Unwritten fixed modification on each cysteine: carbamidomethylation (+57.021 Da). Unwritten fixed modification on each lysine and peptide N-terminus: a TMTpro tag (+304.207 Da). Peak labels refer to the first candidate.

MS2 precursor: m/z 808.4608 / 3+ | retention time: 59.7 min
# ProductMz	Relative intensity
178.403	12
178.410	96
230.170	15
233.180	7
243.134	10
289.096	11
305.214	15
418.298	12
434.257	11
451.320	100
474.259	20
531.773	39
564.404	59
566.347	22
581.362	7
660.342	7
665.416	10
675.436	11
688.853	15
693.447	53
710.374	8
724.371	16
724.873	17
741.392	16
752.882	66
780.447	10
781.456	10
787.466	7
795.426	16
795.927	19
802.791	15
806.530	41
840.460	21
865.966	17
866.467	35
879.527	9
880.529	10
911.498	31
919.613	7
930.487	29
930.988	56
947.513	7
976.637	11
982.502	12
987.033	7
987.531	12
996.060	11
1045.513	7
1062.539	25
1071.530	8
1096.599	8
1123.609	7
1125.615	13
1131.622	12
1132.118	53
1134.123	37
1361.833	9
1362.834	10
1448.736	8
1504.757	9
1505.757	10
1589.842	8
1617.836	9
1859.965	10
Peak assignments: 451.320 y1 +K; 564.404 y2 +I; 693.447 y3 +E; 806.530 y4 +L; 919.613 y5 +L; 976.637 y6 +G; 1361.833 y11; 434.257 b1 +E; 947.513 b5; 474.259 b5²⁺; 1062.539 b6 +D; 531.773 b6²⁺; 660.342 b9²⁺ +VGT; 688.853 b10²⁺ +G; 724.371 b11²⁺ +A; 1504.757 b12 +G; 752.882 b12²⁺; 1617.836 b13 +L; 865.966 b14²⁺ +L; 1859.965 b15 +E; 930.487 b15²⁺; 987.033 b16²⁺ +I; 675.436 y3-H2O; 1045.513 b6-NH3; 1589.842 a13; 802.791 p-NH3³⁺; 243.134 int. LE; 305.214 whole tag; 724.873 b11²⁺+i; 866.467 b14²⁺+i; 930.988 b15²⁺+i; 987.531 b16²⁺+i; 1362.834 y11+i; 1505.757 b12+i
Ranked matches:
1. ELREDDVGTGAGLLEIK [very high]
Modified residues: only the fixed ones
Formula: C93[13C]14H181N23[15N]4O35
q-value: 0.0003
Protein: T-complex protein 1 subunit gamma (CCT3, P49368)
Position in protein: 337-353
Protein's organism: Homo sapiens
Observed mass: 2422.361 Da
Termini: one end was not made by the enzyme

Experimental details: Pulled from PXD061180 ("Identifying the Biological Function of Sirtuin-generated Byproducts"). Source species: Homo sapiens. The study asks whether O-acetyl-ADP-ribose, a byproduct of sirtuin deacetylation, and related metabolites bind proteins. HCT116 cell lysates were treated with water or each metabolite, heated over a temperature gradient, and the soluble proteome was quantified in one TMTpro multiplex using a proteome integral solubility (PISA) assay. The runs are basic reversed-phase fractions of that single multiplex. Recorded for this sample: strain: HCT116; material: cell lysate; extract: soluble fraction after 48-58 °C heat gradient; multiplexed treatments: water control, O-acetyl-ADP-ribose, ADP-ribose, nicotinamide, NAD, AMP (1 mM each). Digested with trypsin. Data were collected with HCD fragmentation on Orbitrap Fusion Lumos.